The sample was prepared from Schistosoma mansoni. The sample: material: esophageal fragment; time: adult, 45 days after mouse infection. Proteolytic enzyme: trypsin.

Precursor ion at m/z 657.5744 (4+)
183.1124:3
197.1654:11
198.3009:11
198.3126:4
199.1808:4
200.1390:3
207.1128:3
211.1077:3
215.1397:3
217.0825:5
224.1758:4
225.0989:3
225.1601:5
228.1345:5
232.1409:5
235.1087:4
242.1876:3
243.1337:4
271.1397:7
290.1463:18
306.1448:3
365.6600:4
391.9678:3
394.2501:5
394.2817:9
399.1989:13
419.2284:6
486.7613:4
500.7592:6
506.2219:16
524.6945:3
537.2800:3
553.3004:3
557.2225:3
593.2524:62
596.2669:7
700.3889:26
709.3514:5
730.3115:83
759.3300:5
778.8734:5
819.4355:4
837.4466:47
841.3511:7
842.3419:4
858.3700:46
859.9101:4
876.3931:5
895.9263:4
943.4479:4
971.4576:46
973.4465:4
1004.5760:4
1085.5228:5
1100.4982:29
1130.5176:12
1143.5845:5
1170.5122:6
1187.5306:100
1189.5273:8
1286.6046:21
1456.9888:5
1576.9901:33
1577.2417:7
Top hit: KLIETDHYAAAQVSELQHSSEDR
Reliability: high
Modifications: none
Error: +2.3 ppm
Explained intensity: 74%
Bonds covered: 14 of 22
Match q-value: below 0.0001
Measured neutral mass: 2626.268 Da
Stretches of unproven order: K1-L2, I3-D6, A10-Q12, S20-E21, D22-R23
Peak identities: 200.1390 int. QV-CO, 207.1128 int. YA-CO, 215.1397 int. IE-CO, 217.0825 int. TD, 224.1758 b2-H2O, 225.0989 int. HS, 225.1601 b2-NH3, 228.1345 int. QV, 235.1087 int. YA, 242.1876 b2, 243.1337 int. IE, 271.1397 int. AAQ, 290.1463 y2, 306.1448 int. YAA, 365.6600 y6 2+, 419.2284 b7 2+, 500.7592 b8 2+, 506.2219 y4, 593.2524 y5, 700.3889 b6, 730.3115 y6, 778.8734 y14 2+, 819.4355 b7-H2O, 837.4466 b7, 841.3511 y7-NH3, 858.3700 y7, 895.9263 y16 2+, 971.4576 y8, 1100.4982 y9, 1170.5122 y10-NH3, 1187.5306 y10, 1286.6046 y11